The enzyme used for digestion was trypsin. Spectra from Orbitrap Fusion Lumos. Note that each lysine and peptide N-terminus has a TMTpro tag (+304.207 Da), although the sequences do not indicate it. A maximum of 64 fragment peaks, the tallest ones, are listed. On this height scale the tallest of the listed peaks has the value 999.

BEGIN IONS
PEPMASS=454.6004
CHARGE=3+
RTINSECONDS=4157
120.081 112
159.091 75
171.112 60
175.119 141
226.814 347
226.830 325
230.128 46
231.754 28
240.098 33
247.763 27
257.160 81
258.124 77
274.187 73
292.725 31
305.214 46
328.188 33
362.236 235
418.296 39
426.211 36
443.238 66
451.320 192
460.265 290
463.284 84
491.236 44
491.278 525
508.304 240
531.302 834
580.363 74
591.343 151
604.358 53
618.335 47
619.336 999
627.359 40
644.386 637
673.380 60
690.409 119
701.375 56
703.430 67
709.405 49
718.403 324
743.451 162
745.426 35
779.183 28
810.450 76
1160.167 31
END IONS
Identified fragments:
imm(W) 159.091
y1+ 175.119
AW-CO internal 230.128
y2-NH3+ 257.160
AW internal 258.124
y2+ 274.187
whole tag 305.214
b1+ 362.236
y3-NH3+ 443.238
y3+ 460.265
a2+ 463.284
b2+ 491.278
y4+ 531.302
a3+ 591.343
b3+ 619.336
y5-NH3+ 627.359
y5+ 644.386
a4+ 690.409
b4-NH3+ 701.375
b4+ 718.403
y6+ 743.451
Peptide call: GEQVIAWVR
Probability correct: 99%
Molecular formula: C56[13C]7H101N15[15N]2O16; Monoisotopic mass: 1360.7788 Da; Precursor error: +0.4 ppm; Matched intensity: 71%; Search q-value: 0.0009; Order taken from the database: none